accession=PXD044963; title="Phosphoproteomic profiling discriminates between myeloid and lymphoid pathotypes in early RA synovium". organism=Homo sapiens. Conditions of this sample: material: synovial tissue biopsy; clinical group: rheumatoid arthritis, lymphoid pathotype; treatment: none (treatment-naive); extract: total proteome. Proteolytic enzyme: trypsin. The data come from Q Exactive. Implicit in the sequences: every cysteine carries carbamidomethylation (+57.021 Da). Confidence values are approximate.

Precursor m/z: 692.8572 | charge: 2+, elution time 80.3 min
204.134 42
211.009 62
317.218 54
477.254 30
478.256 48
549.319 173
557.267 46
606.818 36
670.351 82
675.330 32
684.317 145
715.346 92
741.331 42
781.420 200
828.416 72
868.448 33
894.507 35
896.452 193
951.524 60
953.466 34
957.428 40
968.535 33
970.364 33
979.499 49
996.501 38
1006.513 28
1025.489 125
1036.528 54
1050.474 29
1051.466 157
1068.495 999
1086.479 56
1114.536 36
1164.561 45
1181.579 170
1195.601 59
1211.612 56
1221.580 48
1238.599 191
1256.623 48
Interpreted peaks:
204.134  y2
317.218  y3
549.319  y10 2+
557.267  b4
670.351  b5
896.452  b7
953.466  b8
1068.495  b9
1181.579  b10
1238.599  b11
1051.466  b9-NH3
1164.561  b10-NH3
1221.580  b11-NH3
868.448  a7
ID: (carb)-EDLRLPEGDLGK - likely, 80%